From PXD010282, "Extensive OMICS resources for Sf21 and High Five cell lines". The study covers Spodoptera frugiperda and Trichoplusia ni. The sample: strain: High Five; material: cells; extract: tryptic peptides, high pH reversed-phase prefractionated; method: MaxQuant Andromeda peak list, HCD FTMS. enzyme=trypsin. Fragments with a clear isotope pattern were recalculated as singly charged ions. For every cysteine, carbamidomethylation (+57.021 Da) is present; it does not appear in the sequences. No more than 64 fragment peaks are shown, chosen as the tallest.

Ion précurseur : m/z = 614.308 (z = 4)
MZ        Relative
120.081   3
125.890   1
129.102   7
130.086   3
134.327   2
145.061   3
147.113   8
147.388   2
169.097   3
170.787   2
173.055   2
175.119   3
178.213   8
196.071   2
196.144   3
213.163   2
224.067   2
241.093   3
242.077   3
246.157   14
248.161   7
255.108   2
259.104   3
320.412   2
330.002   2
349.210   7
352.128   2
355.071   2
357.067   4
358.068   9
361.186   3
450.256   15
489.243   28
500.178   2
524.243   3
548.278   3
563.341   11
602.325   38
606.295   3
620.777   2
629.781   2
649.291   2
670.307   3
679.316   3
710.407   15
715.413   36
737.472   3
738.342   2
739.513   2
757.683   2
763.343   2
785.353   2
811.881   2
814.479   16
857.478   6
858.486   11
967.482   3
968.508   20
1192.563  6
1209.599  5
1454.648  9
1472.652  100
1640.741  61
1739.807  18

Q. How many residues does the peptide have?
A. Residue count: 23.

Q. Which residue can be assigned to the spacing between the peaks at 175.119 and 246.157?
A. The spacing of 71.038 matches alanine (A), whose residue mass is 71.037.

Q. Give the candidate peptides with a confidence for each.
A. KTESEPSHSSTSVDPAVLLQDAR
P(correct): 99%

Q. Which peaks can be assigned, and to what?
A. b14 1472.652, b16 1640.741, y5 602.325, y6 715.413, y4 489.243, b17 1739.807, y7 814.479, y2 246.157, b14-H2O 1454.648, internal PA 169.097, b13²⁺ 679.316, y3 361.186, y1 175.119, b13-H2O²⁺ 670.307, b15²⁺ 785.353, b12-H2O²⁺ 620.777, b12²⁺ 629.781

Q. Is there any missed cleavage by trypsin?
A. 1 found, after K1.